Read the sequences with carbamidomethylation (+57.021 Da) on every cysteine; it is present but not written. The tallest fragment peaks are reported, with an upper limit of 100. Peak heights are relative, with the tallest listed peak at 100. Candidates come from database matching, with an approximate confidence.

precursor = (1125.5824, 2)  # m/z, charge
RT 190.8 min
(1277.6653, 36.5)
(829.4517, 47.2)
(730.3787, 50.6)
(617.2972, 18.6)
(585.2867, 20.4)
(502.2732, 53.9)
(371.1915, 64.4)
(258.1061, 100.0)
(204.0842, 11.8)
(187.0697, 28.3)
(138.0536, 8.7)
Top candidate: DAAIIDVTSSFTSLVLDNVNR
Posterior probability: 90%
Molecular formula: C97H160N26O35
Mass error: -1.6 ppm
Backbone bonds with an ion: 8 of 20
Neutral mass: 2249.150 Da
Fragment assignments: b2 = 187.07 | b3 = 258.11 | b4 = 371.19 | y4 = 502.27 | y5 = 617.30 | y6 = 730.38 | y7 = 829.45 | y11 = 1277.67

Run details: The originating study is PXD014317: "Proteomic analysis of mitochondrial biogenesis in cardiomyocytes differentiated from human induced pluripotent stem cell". Organisms in this study: Homo sapiens and Mus musculus. Protease for the digest: trypsin. The mass spectrometer was Q Exactive.